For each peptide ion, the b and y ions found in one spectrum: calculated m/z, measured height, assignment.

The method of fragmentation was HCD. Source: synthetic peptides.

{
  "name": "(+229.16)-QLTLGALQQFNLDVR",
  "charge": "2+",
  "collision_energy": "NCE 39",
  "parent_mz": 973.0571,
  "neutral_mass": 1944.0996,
  "mz": [175.119, 274.187, 358.229, 389.214, 471.313, 502.298, 572.361, 616.341, 685.445, 742.466, 763.410, 813.503, 891.468, 926.587, 1019.527, 1054.646, 1132.611, 1182.704, 1203.648, 1260.670, 1373.754, 1474.801, 1587.885, 1671.927],
  "intensity": [250, 999, 500, 40, 230, 20, 230, 20, 100, 130, 40, 200, 20, 100, 30, 60, 30, 20, 20, 70, 40, 40, 30, 10],
  "assignment": ["y1", "y2", "b1", "y3", "b2", "y4", "b3", "y5", "b4", "b5", "y6", "b6", "y7", "b7", "y8", "b8", "y9", "b9", "y10", "y11", "y12", "y13", "y14", "b13"]
}

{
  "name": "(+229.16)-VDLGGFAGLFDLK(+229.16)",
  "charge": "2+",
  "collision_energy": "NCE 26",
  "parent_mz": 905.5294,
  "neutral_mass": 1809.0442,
  "mz": [329.239, 376.276, 444.266, 489.360, 557.350, 604.387, 614.371, 671.393, 751.455, 818.461, 864.539, 889.498, 921.561, 946.520, 992.598, 1059.604, 1196.688, 1206.672, 1253.709, 1321.699, 1366.793, 1434.783, 1481.820],
  "intensity": [240, 230, 569, 999, 220, 110, 100, 70, 110, 140, 30, 160, 150, 40, 110, 80, 60, 50, 110, 430, 190, 60, 100],
  "assignment": ["b1", "y1", "b2", "y2", "b3", "y3", "b4", "b5", "y4", "b6", "y5", "b7", "y6", "b8", "y7", "b9", "y9", "b10", "y10", "b11", "y11", "b12", "y12"]
}

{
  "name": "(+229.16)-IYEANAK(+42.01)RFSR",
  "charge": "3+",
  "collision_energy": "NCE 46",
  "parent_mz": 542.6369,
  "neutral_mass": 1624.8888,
  "mz": [175.119, 262.151, 283.164, 343.254, 368.217, 403.735, 409.219, 460.757, 496.275, 506.318, 560.797, 609.346, 635.360, 642.328, 706.397, 820.440, 891.477],
  "intensity": [749, 210, 30, 999, 30, 60, 460, 30, 200, 749, 60, 20, 809, 140, 250, 120, 90],
  "assignment": ["y1", "y2", "y4++", "b1", "y5++", "y6++", "y3", "y7++", "y8++", "b2", "y9++", "b8++", "b3", "y10++", "b4", "b5", "b6"]
}

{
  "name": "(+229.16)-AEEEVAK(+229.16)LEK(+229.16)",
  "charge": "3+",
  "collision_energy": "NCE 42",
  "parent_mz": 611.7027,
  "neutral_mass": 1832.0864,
  "mz": [301.207, 376.276, 430.250, 505.318, 523.852, 559.292, 573.387, 608.353, 618.402, 637.908, 664.895, 688.335, 702.429, 729.416, 787.404, 858.441],
  "intensity": [470, 919, 609, 549, 250, 509, 360, 180, 669, 180, 170, 999, 160, 180, 719, 559],
  "assignment": ["b1", "y1", "b2", "y2", "y5++", "b3", "y6++", "b7++", "y3", "y7++", "b8++", "b4", "y8++", "b9++", "b5", "b6"]
}

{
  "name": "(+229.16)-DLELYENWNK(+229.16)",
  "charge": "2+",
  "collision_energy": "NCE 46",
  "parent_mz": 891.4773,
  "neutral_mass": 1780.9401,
  "mz": [345.197, 376.276, 458.281, 490.319, 587.324, 676.398, 700.408, 790.441, 863.471, 992.514, 1106.557],
  "intensity": [999, 100, 320, 70, 749, 20, 190, 10, 50, 30, 10],
  "assignment": ["b1", "y1", "b2", "y2", "b3", "y3", "b4", "y4", "b5", "b6", "b7"]
}